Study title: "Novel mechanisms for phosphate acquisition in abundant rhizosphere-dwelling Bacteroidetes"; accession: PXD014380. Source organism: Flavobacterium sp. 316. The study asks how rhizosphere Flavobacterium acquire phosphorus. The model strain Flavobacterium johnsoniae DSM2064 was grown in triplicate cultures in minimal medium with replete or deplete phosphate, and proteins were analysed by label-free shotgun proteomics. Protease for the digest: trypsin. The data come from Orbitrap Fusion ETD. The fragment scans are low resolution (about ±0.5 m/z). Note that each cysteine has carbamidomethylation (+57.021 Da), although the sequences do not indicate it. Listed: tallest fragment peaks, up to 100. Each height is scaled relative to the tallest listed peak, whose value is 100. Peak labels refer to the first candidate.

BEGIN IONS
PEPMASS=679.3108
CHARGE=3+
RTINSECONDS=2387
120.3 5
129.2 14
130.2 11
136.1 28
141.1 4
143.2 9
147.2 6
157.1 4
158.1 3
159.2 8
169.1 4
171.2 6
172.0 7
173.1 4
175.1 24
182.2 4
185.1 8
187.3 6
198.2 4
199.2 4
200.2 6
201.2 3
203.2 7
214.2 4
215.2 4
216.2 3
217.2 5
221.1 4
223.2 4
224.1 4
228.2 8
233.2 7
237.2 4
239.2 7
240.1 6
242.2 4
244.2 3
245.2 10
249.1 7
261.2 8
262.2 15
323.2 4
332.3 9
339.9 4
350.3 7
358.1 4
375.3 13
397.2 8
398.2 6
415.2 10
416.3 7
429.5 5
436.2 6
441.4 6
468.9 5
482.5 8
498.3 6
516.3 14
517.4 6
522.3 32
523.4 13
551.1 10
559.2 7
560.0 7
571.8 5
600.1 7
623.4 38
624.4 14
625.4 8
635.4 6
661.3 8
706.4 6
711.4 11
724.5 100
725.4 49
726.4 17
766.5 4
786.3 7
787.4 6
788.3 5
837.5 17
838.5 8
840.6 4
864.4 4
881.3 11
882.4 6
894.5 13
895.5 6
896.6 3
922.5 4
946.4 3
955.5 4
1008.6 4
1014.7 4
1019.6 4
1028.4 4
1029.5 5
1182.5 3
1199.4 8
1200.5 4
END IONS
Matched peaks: y_1 +R 175.1; y_2 +S 262.2; y_3 +I 375.3; y_4 +F 522.3; y_5 +T 623.4; y_6 +T 724.5; y_7 +I 837.5; y_8 +G 894.5; y_9 +N 1008.6; b_3 +YNH 415.2; b_4 +T 516.3; b_7 +YSD 881.3; b_8 +M[Oxidation] 1028.4; b_9++ +N 571.8; b_10 +G 1199.4; y_1-H2O 157.1; y_2-H2O 244.2; y_2-NH3 245.2; y_6-H2O 706.4; b_2-NH3 261.2; b_3-H2O 397.2; b_4-H2O 498.3; b_5-H2O 661.3; imm. Y 136.1; b_4 iso1 517.4; y_4 iso1 523.4; y_5 iso1 624.4; y_6 iso1 725.4; y_7 iso1 838.5; b_7 iso1 882.4; y_8 iso1 895.5; b_10 iso1 1200.5
Proposed sequence: YNHTYSDM[Oxidation]NGITTFISR
Confidence: high
PTMs: oxidation on M8
Elemental formula: C88H130N24O30S
Calculated mass: 2034.9105 Da
Precursor error: +0.0 ppm
Cleavages seen: 12 of 16
Measured neutral mass: 2034.911 Da
Termini: one end was not made by the enzyme
Stretches of unproven order: Y1-H3, Y5-D7